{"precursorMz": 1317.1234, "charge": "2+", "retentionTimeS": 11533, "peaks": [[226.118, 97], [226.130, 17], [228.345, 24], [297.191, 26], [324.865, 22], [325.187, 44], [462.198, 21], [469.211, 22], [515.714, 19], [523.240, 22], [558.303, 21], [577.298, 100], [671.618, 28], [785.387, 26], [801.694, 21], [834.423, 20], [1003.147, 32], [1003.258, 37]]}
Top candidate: (pyro)-QTFTPQVMTDIGAFGGFFQPDFAK, 60%
Annotation: 577.298 y5; 325.187 internal PQV; 785.387 b7; 834.423 y7-H2O

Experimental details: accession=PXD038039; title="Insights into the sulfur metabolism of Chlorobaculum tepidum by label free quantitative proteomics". Organism of origin: Chlorobaculum tepidum TLS. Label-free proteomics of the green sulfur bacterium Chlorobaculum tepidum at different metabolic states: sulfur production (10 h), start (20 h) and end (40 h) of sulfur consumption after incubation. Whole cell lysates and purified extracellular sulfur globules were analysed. Sample conditions: material: whole cell lysate; time: 20 hours post incubation. For digestion, trypsin was used. Tandem mass spectra were obtained by HCD.